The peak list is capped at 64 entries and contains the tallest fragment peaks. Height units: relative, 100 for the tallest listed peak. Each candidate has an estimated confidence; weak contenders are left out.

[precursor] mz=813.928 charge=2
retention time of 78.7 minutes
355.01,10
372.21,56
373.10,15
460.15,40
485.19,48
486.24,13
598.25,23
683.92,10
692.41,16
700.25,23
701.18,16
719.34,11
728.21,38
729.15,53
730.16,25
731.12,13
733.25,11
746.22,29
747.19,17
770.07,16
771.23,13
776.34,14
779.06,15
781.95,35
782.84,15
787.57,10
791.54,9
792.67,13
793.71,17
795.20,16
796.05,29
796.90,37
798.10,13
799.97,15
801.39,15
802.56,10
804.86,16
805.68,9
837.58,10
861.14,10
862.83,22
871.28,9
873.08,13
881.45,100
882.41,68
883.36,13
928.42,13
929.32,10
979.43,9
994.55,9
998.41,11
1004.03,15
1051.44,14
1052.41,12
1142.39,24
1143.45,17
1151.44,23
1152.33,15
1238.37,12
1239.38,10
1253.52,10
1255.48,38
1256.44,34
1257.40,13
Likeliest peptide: GWMNSGLPWILPQK (very strong)
Modifications: none
Monoisotopic mass: 1625.8388 Da
Backbone bonds with an ion: 7 of 13
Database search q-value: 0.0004
Observed mass: 1625.841 Da
Labelled peaks: {"372.21": "y3+", "485.19": "y4+", "598.25": "y5+", "881.45": "y7+", "994.55": "y8+", "1051.44": "y9+", "692.41": "y12++", "746.22": "b7+", "1142.39": "b10+", "1255.48": "b11+", "728.21": "b7-H2O+", "729.15": "b7-NH3+", "804.86": "prec-H2O++", "373.10": "y3+ isotope", "486.24": "y4+ isotope", "730.16": "b7-NH3+ isotope", "747.19": "b7+ isotope", "882.41": "y7+ isotope", "1143.45": "b10+ isotope", "1256.44": "b11+ isotope"}

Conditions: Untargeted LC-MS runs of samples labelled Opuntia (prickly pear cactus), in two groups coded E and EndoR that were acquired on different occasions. Digestion enzyme: trypsin. Method used for fragmentation: CID. Fragments were measured at unit resolution, so match them within 0.5 m/z.